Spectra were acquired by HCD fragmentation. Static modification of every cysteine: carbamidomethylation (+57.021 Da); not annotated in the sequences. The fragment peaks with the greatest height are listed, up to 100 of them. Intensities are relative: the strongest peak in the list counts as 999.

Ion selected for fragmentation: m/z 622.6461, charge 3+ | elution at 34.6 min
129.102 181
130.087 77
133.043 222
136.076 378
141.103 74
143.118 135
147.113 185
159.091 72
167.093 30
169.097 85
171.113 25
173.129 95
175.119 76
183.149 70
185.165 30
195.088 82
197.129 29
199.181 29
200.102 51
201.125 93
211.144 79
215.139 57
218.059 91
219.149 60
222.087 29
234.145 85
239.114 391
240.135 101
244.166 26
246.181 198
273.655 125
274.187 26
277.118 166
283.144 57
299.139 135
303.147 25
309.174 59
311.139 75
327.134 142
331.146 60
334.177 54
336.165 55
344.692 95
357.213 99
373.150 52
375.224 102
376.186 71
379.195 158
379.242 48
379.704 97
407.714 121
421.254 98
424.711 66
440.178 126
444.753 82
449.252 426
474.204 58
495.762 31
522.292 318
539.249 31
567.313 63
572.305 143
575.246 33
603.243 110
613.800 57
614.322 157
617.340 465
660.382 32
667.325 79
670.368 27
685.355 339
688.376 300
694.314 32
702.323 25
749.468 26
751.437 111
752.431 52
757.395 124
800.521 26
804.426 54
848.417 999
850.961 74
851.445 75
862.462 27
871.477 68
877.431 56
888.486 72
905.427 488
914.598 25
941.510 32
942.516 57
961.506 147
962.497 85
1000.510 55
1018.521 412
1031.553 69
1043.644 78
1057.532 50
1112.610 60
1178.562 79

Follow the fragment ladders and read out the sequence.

The 3+ precursor at m/z 622.6461 corresponds to a neutral mass of 1864.916 Da.

The y series goes from the C-terminus, and its starting value is water plus a proton (19.018):
y1 147.113: +128.095 = K
y2 246.181: +99.068 = V
y3 375.224: +129.043 = E
y4 522.292: +147.068 = F
y5 685.355: +163.063 = Y
y7 961.506: +276.151 = possibly L/I + Y
y9 1178.562: +217.056 = possibly C(+57.02) + G
Last y ion to MH+: 687.36 = a gap (residues unknown)

b series, reading in from the N-terminus, initial value a proton (1.007):
b2 239.114: +238.107 = possibly H + T
b3 336.165: +97.051 = P
b4 449.252: +113.087 = L/I
b6 617.340: +168.088 = possibly A + P
b7 688.376: +71.036 = A
b8 848.417: +160.041 = C(+57.02)
b9 905.427: +57.010 = G
b10 1018.521: +113.094 = L/I

b 1018.521 plus y 685.355 differs from the neutral mass plus two protons by 163.06 = Y

Sequence with mass gaps: [gap 238.107]PL[gap 168.088]ACGLYYFEVK. Mass does not tell L from I, so L stands for either.

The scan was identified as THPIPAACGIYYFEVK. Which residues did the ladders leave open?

238.107: TH, 238.107 by calculation
168.088: PA, 168.090 by calculation
Total: 1864.918 Da calculated, 1864.916 Da from the precursor.

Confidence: near certain
Peaks accounted for: b8+ (848.42); b9+ (905.43); b6+ (617.34); b4+ (449.25); b10+ (1018.52); b2+ (239.11); Imm-Y (136.08); y5+ (685.36); y4+ (522.29); b7+ (688.38); Imm-C(cam) (133.04); y2+ (246.18); y1+ (147.11); y1-H2O+ (129.10); FE internal (277.12); y7+ (961.51); YY internal (327.13); YY-CO internal (299.14); GI-CO internal (143.12); b5++ (273.66); YYFE internal (603.24); y3+ (375.22); PAA internal (240.14); y3-H2O+ (357.21); a4+ (421.25); b7++ (344.69); CG internal (218.06); PA internal (169.10); y9+ (1178.56); PI internal (211.14); y1-NH3+ (130.09); YF internal (311.14); PA-CO internal (141.10); FEV internal (376.19); PI-CO internal (183.15); b8++ (424.71); CGI internal (331.15); b6++ (309.17); YYF internal (474.20); YF-CO internal (283.14); a9+ (877.43); b3+ (336.17); b10-H2O+ (1000.51); y5-H2O++ (334.18); a7+ (660.38); YFEV internal (539.25); b7-H2O+ (670.37); GI internal (171.11)